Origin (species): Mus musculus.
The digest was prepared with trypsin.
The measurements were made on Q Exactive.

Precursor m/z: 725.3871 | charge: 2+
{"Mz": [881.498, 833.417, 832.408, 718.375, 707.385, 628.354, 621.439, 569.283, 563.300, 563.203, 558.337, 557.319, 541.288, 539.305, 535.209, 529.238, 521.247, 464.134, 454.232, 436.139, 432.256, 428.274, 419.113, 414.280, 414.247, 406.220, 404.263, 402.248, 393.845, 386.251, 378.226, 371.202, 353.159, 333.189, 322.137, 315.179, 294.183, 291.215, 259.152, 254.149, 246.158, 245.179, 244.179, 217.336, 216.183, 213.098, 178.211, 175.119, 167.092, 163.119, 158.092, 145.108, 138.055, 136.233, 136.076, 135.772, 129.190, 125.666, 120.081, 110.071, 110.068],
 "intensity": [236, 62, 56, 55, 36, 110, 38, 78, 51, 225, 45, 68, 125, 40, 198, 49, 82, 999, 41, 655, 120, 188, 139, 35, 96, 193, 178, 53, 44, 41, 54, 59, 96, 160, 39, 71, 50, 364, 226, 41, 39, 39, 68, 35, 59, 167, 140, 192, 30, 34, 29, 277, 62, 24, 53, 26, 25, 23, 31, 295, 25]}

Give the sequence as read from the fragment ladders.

Precursor record: m/z 725.3871 | charge 2+ | neutral mass 1448.760 Da.

y series, C-terminal end first, starting from the mass of water plus a proton (19.018):
y1 291.215: +272.197 = K(+144.10)
y2 428.274: +137.059 = H
y3 557.319: +129.045 = E
y4 628.354: +71.035 = A
y? 881.498: +253.144 = a gap, perhaps P + R
Delta (MH+ - last y): 568.27 = a gap (residues unknown)

b series, read from the N-terminus, beginning at a proton (1.007):
b1 259.152: +258.145 = N with the terminal +144.10
b2 406.220: +147.068 = F
b3 569.283: +163.063 = Y

What the steps support is [iTRAQ4plex]-NFY<253.144>AEHK[iTRAQ4plex]; they leave the rest open.

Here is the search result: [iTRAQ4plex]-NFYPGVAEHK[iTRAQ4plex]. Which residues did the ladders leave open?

- PGV: calculated 253.143, observed 253.144
Peptide mass: 1448.766 Da (calculated).

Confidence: 0.99
Fragment ions: {"110.071": "imm H", "120.081": "imm F", "136.076": "imm Y", "145.108": "intact tag", "254.149": "int PGV", "259.152": "b1", "291.215": "y1", "378.226": "a2", "406.220": "b2", "428.274": "y2", "454.232": "int PGVAE", "539.305": "y3-H2O", "541.288": "a3", "557.319": "y3", "569.283": "b3", "628.354": "y4", "881.498": "y7"}